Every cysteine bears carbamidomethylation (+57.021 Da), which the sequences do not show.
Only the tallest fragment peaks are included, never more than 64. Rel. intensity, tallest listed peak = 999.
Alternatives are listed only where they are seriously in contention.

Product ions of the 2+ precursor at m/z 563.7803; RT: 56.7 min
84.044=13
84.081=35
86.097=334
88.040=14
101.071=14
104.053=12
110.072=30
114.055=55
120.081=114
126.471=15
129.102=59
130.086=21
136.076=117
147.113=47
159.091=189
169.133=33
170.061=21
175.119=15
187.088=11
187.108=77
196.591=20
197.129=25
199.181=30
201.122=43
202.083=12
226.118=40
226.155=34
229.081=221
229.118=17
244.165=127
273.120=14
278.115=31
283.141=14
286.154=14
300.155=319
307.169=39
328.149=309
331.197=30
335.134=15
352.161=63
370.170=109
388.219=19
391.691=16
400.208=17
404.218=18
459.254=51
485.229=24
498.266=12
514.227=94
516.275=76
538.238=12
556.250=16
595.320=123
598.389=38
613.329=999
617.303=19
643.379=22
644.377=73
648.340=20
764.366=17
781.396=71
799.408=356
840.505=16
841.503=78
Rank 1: [Acetyl]-ADVWPGAGSPK (confidence 0.99)
Modified residues: acetylation on the N-terminus
Chemical formula: C51H75N13O16
Precursor error: +0.5 ppm
Explained intensity: 71%
Bonds covered: 10 of 10
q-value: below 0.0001
Protein match: Heterokaryon incompatibility domain-containing protein (SMACR_05254, A0A8S8ZUM2)
Identified fragments: 147.113 is y(1) | 244.165 is y(2) | 331.197 is y(3) | 388.219 is y(4) | 459.254 is y(5) | 516.275 is y(6) | 613.329 is y(7) | 307.169 is y(7)++ | 799.408 is y(8) | 400.208 is y(8)++ | 114.055 is b(1) | 229.081 is b(2) | 328.149 is b(3) | 514.227 is b(4) | 129.102 is y(1)-H2O | 130.086 is y(1)-NH3 | 226.155 is y(2)-H2O | 498.266 is y(6)-H2O | 595.320 is y(7)-H2O | 781.396 is y(8)-H2O | 391.691 is y(8)-NH3++ | 300.155 is a(3) | 226.118 is int PGA | 273.120 is int GAGS | 283.141 is int PGAG | 286.154 is int VW | 370.170 is int PGAGS | 84.081 is imm K-NH3 | 88.040 is imm D | 159.091 is imm W

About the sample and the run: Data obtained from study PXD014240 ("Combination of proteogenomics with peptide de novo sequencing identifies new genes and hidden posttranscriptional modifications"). Sample from Sordaria macrospora. Conditions of this sample: strain: R19027 (wild type); genotype: wild type; genome: PRJNA391581; material: mycelium; time: 7 days; medium: BMM liquid medium; method: trypsin digestion, pH 8. Cleaved with trypsin.